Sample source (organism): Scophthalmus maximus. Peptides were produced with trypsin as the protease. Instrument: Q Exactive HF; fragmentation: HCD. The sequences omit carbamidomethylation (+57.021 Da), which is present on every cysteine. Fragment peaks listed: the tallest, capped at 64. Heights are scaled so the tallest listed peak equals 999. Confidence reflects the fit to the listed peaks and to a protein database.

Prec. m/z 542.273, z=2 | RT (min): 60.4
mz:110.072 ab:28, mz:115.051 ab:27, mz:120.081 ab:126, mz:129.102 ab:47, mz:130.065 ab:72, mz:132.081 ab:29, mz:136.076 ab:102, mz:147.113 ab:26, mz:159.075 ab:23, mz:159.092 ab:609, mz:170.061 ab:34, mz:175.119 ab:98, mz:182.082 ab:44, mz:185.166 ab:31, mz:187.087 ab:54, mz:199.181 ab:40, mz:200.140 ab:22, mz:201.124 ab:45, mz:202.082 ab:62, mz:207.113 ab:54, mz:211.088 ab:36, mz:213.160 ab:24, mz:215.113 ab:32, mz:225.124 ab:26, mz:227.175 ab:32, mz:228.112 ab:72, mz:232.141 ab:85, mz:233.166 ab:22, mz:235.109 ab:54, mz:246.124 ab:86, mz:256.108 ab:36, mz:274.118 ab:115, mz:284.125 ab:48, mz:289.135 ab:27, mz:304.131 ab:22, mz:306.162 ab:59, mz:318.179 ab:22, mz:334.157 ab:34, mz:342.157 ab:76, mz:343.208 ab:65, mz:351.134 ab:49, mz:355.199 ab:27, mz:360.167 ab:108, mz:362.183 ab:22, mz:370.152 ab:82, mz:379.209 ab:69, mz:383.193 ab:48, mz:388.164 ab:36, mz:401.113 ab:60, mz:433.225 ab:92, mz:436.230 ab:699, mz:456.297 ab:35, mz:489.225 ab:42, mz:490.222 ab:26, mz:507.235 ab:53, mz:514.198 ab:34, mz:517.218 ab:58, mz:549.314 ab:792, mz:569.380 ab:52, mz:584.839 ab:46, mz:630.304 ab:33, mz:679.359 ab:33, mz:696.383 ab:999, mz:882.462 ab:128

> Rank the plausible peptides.
GGSWFLGFGR (secure)

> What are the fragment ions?
m/z 696.383: y6
m/z 549.314: y5
m/z 436.230: y4
m/z 159.092: W immonium
m/z 882.462: y7
m/z 120.081: F immonium
m/z 274.118: int(SW)
m/z 360.167: a4
m/z 175.119: y1
m/z 433.225: y7-NH3 2+
m/z 246.124: int(SW-CO)
m/z 232.141: y2
m/z 370.152: b4-H2O
m/z 379.209: y3
m/z 202.082: b3
m/z 306.162: int(WF-CO)
m/z 517.218: b5-H2O
m/z 256.108: int(SW-H2O)
m/z 388.164: b4
m/z 334.157: int(WF)
m/z 630.304: b6-H2O
m/z 679.359: y6-NH3
m/z 215.113: y2-NH3
m/z 115.051: b2
m/z 362.183: y3-NH3
m/z 318.179: int(FLG)

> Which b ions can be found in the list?
b2, b3 and b4.

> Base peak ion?
Identity of m/z 696.383: y6 - the last 6 residues (FLGFGR), charge 1+.

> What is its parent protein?
NADH dehydrogenase [ubiquinone] flavoprotein 1, mitochondrial (SMAX5B_015889, A0A2U9CZH0), residues 906 to 915; number of other genes with the same peptide: 2.

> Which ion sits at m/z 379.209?
At m/z 379.209: y3, corresponding to the last 3 residues (FGR), charge 1+.